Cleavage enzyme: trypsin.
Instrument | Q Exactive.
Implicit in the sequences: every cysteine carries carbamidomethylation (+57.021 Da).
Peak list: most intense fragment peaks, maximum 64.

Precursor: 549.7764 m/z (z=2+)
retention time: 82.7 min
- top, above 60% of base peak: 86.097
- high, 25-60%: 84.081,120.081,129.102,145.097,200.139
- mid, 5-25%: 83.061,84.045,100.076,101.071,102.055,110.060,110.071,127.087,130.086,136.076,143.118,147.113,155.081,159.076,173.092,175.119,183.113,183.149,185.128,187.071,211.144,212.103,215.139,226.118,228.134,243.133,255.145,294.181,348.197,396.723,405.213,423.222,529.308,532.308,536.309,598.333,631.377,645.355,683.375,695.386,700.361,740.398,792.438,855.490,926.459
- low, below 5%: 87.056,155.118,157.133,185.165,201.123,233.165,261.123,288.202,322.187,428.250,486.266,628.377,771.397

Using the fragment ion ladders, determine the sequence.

Precursor: m/z 549.7764; charge: 2+; neutral mass: 1097.538 Da.

In the y series, reading runs from the C-terminus and begins at water plus a proton (19.018):
y1 147.113: +128.095 = K
y2 294.181: +147.068 = F
y3 423.222: +129.041 = E
y4 536.309: +113.087 = L/I
y5 683.375: +147.066 = F
y6 740.398: +57.023 = G
y 926.459: +186.061 = a mass that would fit W, or A + D, or E + G
What is left from the last y ion to MH+: 172.09 = a mass that would fit A + T

What the steps support is <gap 172.09><gap 186.061>GFLEFK; they leave the rest open. Leu and Ile weigh the same, so both are written L.

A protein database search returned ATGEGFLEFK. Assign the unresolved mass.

AT weighs 172.085, for the gap of 172.09.
GE weighs 186.064, for the gap of 186.061.
The whole peptide comes to 1097.539 Da, against 1097.538 measured.

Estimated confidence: 99%
Peak identities: imm. E-H2O at 84.045; imm. K-NH3 at 84.081; imm. L/I at 86.097; imm. E at 102.055; imm. F at 120.081; y_1-H2O at 129.102; y_1-NH3 at 130.086; a_2 at 145.097; y_1 at 147.113; b_2-H2O at 155.081; int TG at 159.076; b_2 at 173.092; int GE at 187.071; b_3-H2O at 212.103; int LE-CO at 215.139; int LE at 243.133; y_2 at 294.181; y_3-H2O at 405.213; y_3 at 423.222; y_4 at 536.309; y_5 at 683.375; y_6 at 740.398; y_8 at 926.459